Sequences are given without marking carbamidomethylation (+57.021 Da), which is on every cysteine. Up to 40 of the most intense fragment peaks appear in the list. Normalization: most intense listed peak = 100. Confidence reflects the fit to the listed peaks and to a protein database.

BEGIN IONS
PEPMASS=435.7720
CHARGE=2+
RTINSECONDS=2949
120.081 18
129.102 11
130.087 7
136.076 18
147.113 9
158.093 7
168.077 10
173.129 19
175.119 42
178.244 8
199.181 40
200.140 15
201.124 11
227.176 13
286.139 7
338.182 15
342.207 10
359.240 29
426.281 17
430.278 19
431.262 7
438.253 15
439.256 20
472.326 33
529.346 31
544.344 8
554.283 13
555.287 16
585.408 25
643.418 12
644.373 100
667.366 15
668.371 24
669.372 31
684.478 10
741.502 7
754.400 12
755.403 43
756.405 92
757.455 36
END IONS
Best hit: ILDVALAR
Probability: 0.90
Modified residues: none; Molecular formula: C39H71N11O11; Precursor error: -4.6 ppm; Share of listed intensity explained: 37%; Bonds covered: 6 of 7; Order taken from the database: L6-A7
Fragment ions:
158.093 → y1-NH3
175.119 → y1
199.181 → a2
227.176 → b2
286.139 → internal DVA
359.240 → y3
430.278 → y4
529.346 → y5
644.373 → y6
757.455 → y7

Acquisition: The sample derives from Moorella thermoacetica ATCC 39073. Recorded for this sample: strain: ATCC 39073. Digested with trypsin. Instrument and fragmentation method: Orbitrap Fusion Lumos, HCD.